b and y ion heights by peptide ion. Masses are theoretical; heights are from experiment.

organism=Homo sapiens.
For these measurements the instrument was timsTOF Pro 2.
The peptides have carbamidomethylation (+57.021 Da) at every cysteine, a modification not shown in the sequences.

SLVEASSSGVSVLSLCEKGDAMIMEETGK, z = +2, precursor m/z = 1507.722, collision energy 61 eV
434.225 ... 92 <y4>
694.308 ... 15 <y6>
807.392 ... 100 <y7>
1103.558 ... 78 <b12>
1181.518 ... 83 <y11>

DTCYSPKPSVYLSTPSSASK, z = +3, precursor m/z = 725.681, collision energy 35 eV
377.113 ... 38 <b3>
479.246 ... 48 <y5>
540.176 ... 51 <b4>
568.258 ... 40 <b10++>
576.299 ... 36 <y6>
627.208 ... 23 <b5>
649.790 ... 48 <b11++>
662.343 ... 55 <y13++>
677.346 ... 37 <y7>
706.332 ... 46 <b12++>
726.391 ... 74 <y14++>
749.848 ... 63 <b13++>
764.378 ... 100 <y8>
774.917 ... 57 <y15++>
818.433 ... 48 <y16++>
852.356 ... 30 <b7>
877.463 ... 16 <y9>
899.965 ... 33 <y17++>
979.980 ... 36 <y18++>
1036.440 ... 19 <b9>
1040.526 ... 25 <y10>
1135.509 ... 14 <b10>
1599.736 ... 26 <b14>

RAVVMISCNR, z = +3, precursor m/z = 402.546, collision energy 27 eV
228.146 ... 48 <b2>
327.214 ... 22 <b3>
426.282 ... 43 <b4>
449.193 ... 55 <y3>
459.238 ... 21 <b8++>
536.225 ... 100 <y4>
557.323 ... 80 <b5>
649.309 ... 45 <y5>
670.407 ... 22 <b6>
757.439 ... 21 <b7>
780.349 ... 30 <y6>
879.418 ... 15 <y7>

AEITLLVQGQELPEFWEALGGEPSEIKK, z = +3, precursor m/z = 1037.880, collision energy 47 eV
528.303 ... 100 <b5>
641.387 ... 54 <b6>
701.419 ... 71 <y6>
740.455 ... 87 <b7>
925.535 ... 41 <b9>
944.505 ... 82 <y9>
1094.052 ... 53 <y19++>
1122.563 ... 67 <y20++>
1236.126 ... 85 <y22++>
1295.721 ... 57 <b12>
1399.734 ... 44 <y25++>

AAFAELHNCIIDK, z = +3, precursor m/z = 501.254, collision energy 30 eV
262.140 ... 83 <y2>
290.150 ... 37 <b3>
370.690 ... 23 <b7++>
375.224 ... 43 <y3>
450.224 ... 59 <y7++>
488.308 ... 19 <y4>
490.230 ... 18 <b5>
506.766 ... 45 <y8++>
564.269 ... 29 <b10++>
571.287 ... 38 <y9++>
606.806 ... 99 <y10++>
648.339 ... 30 <y5>
680.340 ... 100 <y11++>
715.858 ... 43 <y12++>
740.373 ... 37 <b7>
762.381 ... 40 <y6>
899.440 ... 65 <y7>
1012.524 ... 18 <y8>
1141.567 ... 23 <y9>
1212.604 ... 19 <y10>

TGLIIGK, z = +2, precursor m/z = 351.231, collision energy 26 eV
204.134 ... 32 <y2>
272.160 ... 26 <b3>
317.218 ... 38 <y3>
430.302 ... 87 <y4>
543.386 ... 100 <y5>
600.408 ... 89 <y6>

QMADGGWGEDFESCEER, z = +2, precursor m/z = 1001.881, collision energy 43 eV
260.106 ... 23 <b2>
331.143 ... 41 <b3>
433.204 ... 57 <y3>
446.170 ... 42 <b4>
503.192 ... 27 <b5>
560.213 ... 57 <b6>
593.235 ... 46 <y4>
680.267 ... 54 <y5>
746.293 ... 27 <b7>
803.314 ... 84 <b8>
809.309 ... 100 <y6>
932.357 ... 19 <b9>
956.378 ... 24 <y7>
1071.405 ... 46 <y8>
1194.452 ... 15 <b11>
1200.447 ... 39 <y9>
1257.469 ... 38 <y10>
1323.495 ... 30 <b12>
1443.548 ... 6 <y11>
1557.591 ... 31 <y13>
1672.618 ... 26 <y14>

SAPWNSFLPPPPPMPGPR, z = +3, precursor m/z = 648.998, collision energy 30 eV
473.252 ... 70 <y9++>
521.779 ... 68 <y10++>
643.283 ... 51 <b6>
654.339 ... 54 <y6>
751.392 ... 66 <y7>
790.352 ... 20 <b7>
848.445 ... 100 <y8>
903.436 ... 51 <b8>
945.497 ... 46 <y9>
1042.550 ... 60 <y10>

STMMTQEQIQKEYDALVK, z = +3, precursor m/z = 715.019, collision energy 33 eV
430.302 ... 64 <y4>
796.420 ... 36 <y13++>
837.435 ... 51 <y7>
846.944 ... 100 <y14++>
912.464 ... 47 <y15++>
937.375 ... 46 <b8>
977.984 ... 68 <y16++>

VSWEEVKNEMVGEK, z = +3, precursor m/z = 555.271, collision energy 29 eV
333.177 ... 36 <y3>
432.245 ... 49 <y4>
517.271 ... 50 <y9++>
551.264 ... 31 <b9++>
563.286 ... 15 <y5>
581.792 ... 28 <y10++>
631.272 ... 32 <b5>
646.314 ... 48 <y11++>
692.328 ... 26 <y6>
730.341 ... 41 <b6>
739.353 ... 94 <y12++>
782.869 ... 100 <y13++>
806.371 ... 40 <y7>
858.436 ... 21 <b7>
934.466 ... 77 <y8>
972.479 ... 18 <b8>
1033.535 ... 26 <y9>
1101.521 ... 57 <b9>
1162.577 ... 16 <y10>
1291.620 ... 9 <y11>

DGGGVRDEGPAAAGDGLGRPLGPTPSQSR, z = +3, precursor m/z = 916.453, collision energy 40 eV
390.210 ... 50 <y3>
574.294 ... 9 <y5>
711.894 ... 61 <y14++>
772.395 ... 30 <y7>
786.338 ... 8 <b8>
843.359 ... 17 <b9>
854.904 ... 100 <b19++>
868.956 ... 8 <y18++>
1011.449 ... 62 <b11>
1153.523 ... 17 <b13>
1325.572 ... 35 <b15>